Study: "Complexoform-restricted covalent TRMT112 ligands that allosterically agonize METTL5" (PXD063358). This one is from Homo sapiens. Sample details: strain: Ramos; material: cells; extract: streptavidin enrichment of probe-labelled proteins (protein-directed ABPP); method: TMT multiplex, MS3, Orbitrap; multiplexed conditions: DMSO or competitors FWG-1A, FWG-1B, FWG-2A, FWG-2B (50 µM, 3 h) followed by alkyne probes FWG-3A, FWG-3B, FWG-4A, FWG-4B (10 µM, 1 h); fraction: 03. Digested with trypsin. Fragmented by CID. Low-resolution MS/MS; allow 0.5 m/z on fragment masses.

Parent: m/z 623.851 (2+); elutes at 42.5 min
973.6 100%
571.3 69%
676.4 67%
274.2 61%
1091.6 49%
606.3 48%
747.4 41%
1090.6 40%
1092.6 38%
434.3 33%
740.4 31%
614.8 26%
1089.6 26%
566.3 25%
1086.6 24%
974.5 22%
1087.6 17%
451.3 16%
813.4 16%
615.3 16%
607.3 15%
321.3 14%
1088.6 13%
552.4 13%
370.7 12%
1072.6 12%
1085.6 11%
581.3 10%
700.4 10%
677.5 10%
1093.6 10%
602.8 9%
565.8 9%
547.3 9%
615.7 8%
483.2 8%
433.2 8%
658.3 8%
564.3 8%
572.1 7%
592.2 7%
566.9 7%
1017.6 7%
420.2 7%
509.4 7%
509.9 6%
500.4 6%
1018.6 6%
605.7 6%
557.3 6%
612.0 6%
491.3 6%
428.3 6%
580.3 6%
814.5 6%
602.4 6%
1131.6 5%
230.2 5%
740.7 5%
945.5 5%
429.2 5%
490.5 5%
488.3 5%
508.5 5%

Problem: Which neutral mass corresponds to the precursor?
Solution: Result 1245.687 Da; calc: (m/z − 1.00728) × 2.

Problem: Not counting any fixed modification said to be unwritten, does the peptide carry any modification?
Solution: Yes; a TMTpro tag on the N-terminus.

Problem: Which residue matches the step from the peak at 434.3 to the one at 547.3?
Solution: The gap equals 113.0 and corresponds to leucine or isoleucine (L/I), which has a residue mass of 113.1.

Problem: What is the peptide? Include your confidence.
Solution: (tmtpro)-EIEAPEVR
Posterior probability: 99%

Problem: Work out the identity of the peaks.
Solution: y2 274.2, y4 500.4, y5 571.3, y6 700.4, y7 813.4, b1 434.3, b2 547.3, b3 676.4, b4 747.4, b6 973.6, b7 1072.6, y4-NH3 483.2, b3-H2O 658.3, a6 945.5, parent-H2O++ 614.8, b3 M+1 677.5, y7 M+1 814.5, b6 M+1 974.5

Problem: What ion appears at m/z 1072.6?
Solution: Assignment for m/z 1072.6: b7, i.e. the first 7 residues (EIEAPEV), charge 1+.

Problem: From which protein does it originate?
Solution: Trafficking protein particle complex subunit 14 (TRAPPC14, Q8WVR3), residues 178 to 185.